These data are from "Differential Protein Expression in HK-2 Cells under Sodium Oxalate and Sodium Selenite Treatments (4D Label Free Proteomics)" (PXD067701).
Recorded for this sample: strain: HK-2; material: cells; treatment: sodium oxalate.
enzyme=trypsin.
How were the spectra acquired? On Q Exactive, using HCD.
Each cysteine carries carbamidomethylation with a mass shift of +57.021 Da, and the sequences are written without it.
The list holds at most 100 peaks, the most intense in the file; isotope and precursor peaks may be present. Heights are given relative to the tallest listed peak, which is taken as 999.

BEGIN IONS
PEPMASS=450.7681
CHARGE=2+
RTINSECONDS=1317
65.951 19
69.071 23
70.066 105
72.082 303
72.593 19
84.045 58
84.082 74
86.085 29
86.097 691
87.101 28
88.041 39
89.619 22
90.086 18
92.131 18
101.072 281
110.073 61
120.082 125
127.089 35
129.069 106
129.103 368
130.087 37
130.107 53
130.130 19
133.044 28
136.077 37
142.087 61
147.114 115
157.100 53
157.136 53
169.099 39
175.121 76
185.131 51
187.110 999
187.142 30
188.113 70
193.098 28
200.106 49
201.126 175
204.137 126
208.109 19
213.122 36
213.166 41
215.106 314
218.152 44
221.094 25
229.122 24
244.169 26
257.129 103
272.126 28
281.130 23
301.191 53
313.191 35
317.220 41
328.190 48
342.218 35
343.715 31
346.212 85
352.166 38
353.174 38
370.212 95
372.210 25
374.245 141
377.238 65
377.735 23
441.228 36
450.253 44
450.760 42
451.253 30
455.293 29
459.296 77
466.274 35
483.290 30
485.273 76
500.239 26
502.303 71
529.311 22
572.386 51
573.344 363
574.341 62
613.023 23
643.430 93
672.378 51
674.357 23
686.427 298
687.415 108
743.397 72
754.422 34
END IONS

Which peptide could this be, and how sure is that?
DVIAQGIGK [99%]

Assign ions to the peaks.
  72.082 imm(V)
  84.045 imm(Q-NH3)
  84.082 imm(K-NH3)
  86.097 imm(L/I)
  87.101 imm(L/I) iso1
  88.041 a1
  101.072 imm(Q)
  129.103 y1-H2O
  130.087 y1-NH3
  130.107 y1-H2O iso1
  147.114 y1
  157.136 int IA-CO
  185.131 int IA
  187.110 a2
  188.113 a2 iso1
  200.106 int AQ
  204.137 y2
  215.106 b2
  257.129 int AQG
  313.191 int IAQ
  317.220 y3
  328.190 b3
  343.715 y7++
  370.212 int IAQG
  374.245 y4
  485.273 y5-NH3
  502.303 y5
  573.344 y6
  686.427 y7
  754.422 b8